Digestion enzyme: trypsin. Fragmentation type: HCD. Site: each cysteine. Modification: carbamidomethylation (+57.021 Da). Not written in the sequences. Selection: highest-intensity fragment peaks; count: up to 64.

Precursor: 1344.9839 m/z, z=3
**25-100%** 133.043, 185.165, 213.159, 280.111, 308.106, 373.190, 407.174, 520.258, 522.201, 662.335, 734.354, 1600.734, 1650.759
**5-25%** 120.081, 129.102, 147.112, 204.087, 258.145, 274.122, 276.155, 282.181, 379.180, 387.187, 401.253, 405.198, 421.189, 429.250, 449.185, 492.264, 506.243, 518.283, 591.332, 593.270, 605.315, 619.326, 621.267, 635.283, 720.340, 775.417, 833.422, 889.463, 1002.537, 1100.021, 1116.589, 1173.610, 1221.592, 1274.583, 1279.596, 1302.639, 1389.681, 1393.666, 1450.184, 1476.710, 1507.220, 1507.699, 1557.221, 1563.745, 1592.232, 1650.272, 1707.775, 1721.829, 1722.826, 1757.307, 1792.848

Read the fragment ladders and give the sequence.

The precursor ion (m/z 1344.9839, charge 3+) has a neutral mass of 4031.930 Da.

Series: y; read from: C-terminus; start: water plus a proton (19.018):
y1 147.112: +128.094 = K
y2 276.155: +129.043 = E
y3 405.198: +129.043 = E
y4 518.283: +113.085 = L/I
y5 605.315: +87.032 = S
y6 662.335: +57.020 = G
y7 775.417: +113.082 = L/I
y8 889.463: +114.046 = N
y9 1002.537: +113.074 = L/I
y10 1116.589: +114.052 = N
y11 1173.610: +57.021 = G
y12 1302.639: +129.029 = E
y13 1389.681: +87.042 = S
y14 1476.710: +87.029 = S
y15 1563.745: +87.035 = S
y16 1650.759: +87.014 = S
y18 1792.848: +142.089 = tentatively A + A
Step from the last y ion to MH+: 2240.09 = unidentified residues

b ions: N-terminus first, starting mass one proton (1.007):
b2 213.159: +212.152 = possibly L/I + V (order not shown)
b3 373.190: +160.031 = C(+57.02)
b4 520.258: +147.068 = F
b5 619.326: +99.068 = V
b6 734.354: +115.028 = D
b7 833.422: +99.068 = V

Given the precursor mass, the b ion at 833.422 and the y ion at 1792.848 break bonds that are 1407.67 apart: unidentified residues

The steps fix <gap 212.152>CFVDV<gap 1407.67><gap 142.089>SSSSEGNLNLGSLEEK, where a mass stands for residues that they leave open. I and L are not distinguished.

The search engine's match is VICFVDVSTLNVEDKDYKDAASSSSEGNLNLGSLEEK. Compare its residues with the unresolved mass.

212.152 = VI (calculated 212.152)
1407.67 = STLNVEDKDYKD (calculated 1407.652)
142.089 = AA (calculated 142.074)
Total: 4031.916 Da calculated, 4031.930 Da from the precursor.

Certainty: almost certain, 99%
Peak identities: 120.081 -> immonium F, 129.102 -> y1-H2O, 133.043 -> immonium C(cam), 147.112 -> y1, 185.165 -> a2, 213.159 -> b2, 258.145 -> y2-H2O, 274.122 -> IC internal, 276.155 -> y2, 280.111 -> CF-CO internal, 308.106 -> CF internal, 373.190 -> b3, 387.187 -> y3-H2O, 405.198 -> y3, 407.174 -> CFV internal, 421.189 -> ICF internal, 492.264 -> a4, 518.283 -> y4, 520.258 -> b4, 522.201 -> CFVD internal, 591.332 -> a5, 605.315 -> y5, 619.326 -> b5, 662.335 -> y6, 734.354 -> b6, 775.417 -> y7, 833.422 -> b7, 889.463 -> y8, 1002.537 -> y9, 1100.021 -> y21(2+), 1116.589 -> y10, 1173.610 -> y11, 1221.592 -> y23(2+), 1302.639 -> y12, 1389.681 -> y13, 1450.184 -> y27(2+), 1476.710 -> y14, 1557.221 -> y29(2+), 1563.745 -> y15, 1592.232 -> y30-NH3(2+), 1600.734 -> y30(2+), 1650.272 -> y31(2+), 1650.759 -> y16, 1721.829 -> y17, 1722.826 -> y17 13C, 1792.848 -> y18